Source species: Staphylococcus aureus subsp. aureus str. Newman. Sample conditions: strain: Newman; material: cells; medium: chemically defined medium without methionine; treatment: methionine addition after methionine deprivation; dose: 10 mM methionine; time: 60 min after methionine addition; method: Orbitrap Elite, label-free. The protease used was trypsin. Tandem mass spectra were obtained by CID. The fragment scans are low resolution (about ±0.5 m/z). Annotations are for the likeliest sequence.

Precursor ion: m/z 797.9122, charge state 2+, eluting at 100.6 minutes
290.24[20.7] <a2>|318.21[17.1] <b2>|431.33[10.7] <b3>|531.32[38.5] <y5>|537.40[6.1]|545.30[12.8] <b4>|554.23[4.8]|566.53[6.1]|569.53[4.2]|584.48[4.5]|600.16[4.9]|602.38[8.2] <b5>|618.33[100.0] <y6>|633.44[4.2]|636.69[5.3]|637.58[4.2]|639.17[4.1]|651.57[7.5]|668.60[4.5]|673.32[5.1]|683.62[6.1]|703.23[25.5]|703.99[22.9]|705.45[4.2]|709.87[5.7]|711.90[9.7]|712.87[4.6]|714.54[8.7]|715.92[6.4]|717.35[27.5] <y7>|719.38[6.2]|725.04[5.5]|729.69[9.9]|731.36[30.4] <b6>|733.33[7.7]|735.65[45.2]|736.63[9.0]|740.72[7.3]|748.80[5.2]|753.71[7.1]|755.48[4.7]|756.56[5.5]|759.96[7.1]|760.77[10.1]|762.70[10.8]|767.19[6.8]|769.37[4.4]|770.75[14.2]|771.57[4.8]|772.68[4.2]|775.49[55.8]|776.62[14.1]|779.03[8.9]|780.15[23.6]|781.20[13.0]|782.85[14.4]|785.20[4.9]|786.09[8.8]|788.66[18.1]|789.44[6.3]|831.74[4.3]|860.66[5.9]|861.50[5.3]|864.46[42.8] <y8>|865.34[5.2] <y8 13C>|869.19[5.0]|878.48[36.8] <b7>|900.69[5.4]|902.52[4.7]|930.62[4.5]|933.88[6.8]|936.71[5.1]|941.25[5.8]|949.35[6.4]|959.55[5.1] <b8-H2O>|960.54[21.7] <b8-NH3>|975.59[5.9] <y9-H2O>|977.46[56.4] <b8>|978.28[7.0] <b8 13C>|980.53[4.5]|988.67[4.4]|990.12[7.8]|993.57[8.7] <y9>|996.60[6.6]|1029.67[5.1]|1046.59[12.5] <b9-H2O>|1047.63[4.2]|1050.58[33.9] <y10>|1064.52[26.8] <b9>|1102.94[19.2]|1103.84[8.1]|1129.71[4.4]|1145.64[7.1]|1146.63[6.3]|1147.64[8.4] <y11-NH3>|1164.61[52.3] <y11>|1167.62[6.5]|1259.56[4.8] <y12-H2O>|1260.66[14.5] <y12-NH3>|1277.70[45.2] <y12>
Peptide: [Carbamidomethyl]-IFLNGEFVSPSEAK, fair, 70%; or something unlisted, speculative, 30%
Neutral mass: 1593.810 Da